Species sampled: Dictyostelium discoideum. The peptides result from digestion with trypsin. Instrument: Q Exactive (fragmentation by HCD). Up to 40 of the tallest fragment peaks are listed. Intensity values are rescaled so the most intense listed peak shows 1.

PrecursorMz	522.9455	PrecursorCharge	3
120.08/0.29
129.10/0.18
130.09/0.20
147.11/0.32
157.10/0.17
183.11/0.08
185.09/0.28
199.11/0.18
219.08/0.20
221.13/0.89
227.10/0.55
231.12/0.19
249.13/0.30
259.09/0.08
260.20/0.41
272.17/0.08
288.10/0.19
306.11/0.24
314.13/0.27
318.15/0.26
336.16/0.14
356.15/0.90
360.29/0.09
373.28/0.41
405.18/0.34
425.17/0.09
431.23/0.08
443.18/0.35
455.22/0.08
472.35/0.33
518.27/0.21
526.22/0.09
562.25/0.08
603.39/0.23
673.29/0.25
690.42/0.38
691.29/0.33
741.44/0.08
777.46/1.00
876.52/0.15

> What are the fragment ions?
{"147.11": "y1", "260.20": "y2", "373.28": "y3", "472.35": "y4", "603.39": "y5", "690.42": "y6", "777.46": "y7", "876.52": "y8", "249.13": "b2", "336.16": "b3", "562.25": "b5", "691.29": "b6", "129.10": "y1-18", "130.09": "y1-17", "231.12": "b2-18", "318.15": "b3-18", "673.29": "b6-18", "221.13": "a2", "157.10": "internal SP-28", "185.09": "internal SP", "199.11": "internal PE-28", "219.08": "internal SM", "227.10": "internal PE", "259.09": "internal EE", "288.10": "internal SSM-18", "306.11": "internal SSM", "314.13": "internal SPE", "356.15": "internal PEE", "405.18": "internal VSSM", "431.23": "internal SMVL", "443.18": "internal SPEE", "455.22": "internal PEEV", "120.08": "imm(F)"}

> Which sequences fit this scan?
TFSPEEVSSMVLLK
Match confidence: very high
Other candidates: none

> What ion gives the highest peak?
The ion at m/z 777.46 is y7, corresponding to the last 7 residues (SSMVLLK), charge 1+.